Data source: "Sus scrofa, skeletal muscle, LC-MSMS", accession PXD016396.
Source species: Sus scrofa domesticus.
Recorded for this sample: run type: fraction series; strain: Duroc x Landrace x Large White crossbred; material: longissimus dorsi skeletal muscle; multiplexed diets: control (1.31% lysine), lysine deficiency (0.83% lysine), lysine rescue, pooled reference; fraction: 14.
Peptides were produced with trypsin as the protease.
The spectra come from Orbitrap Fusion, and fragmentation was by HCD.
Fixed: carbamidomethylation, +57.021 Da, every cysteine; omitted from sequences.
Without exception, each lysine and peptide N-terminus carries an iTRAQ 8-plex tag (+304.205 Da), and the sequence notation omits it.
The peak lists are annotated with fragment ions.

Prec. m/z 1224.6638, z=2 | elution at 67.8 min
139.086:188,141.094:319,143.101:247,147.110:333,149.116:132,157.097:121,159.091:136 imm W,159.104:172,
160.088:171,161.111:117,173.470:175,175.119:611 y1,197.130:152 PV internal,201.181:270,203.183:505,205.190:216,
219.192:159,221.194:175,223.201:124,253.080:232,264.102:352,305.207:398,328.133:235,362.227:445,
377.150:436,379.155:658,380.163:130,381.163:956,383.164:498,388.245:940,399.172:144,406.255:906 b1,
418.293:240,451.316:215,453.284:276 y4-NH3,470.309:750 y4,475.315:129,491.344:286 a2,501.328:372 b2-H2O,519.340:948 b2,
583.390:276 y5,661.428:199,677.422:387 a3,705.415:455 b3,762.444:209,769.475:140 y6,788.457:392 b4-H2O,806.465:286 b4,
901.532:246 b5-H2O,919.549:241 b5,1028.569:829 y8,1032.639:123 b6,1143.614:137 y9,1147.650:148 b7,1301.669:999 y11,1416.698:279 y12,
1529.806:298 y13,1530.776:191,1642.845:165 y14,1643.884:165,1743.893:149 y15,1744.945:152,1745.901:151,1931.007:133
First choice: TLWTILDGTDQMWLPVVR
Estimated confidence: 0.99
PTMs: only the fixed ones; Elemental formula: C106[13C]7H178N27[15N]O30S; Theoretical neutral mass: 2447.3190 Da; Precursor error: -2.4 ppm; Share of listed intensity explained: 48%; Bond coverage: 13 of 17; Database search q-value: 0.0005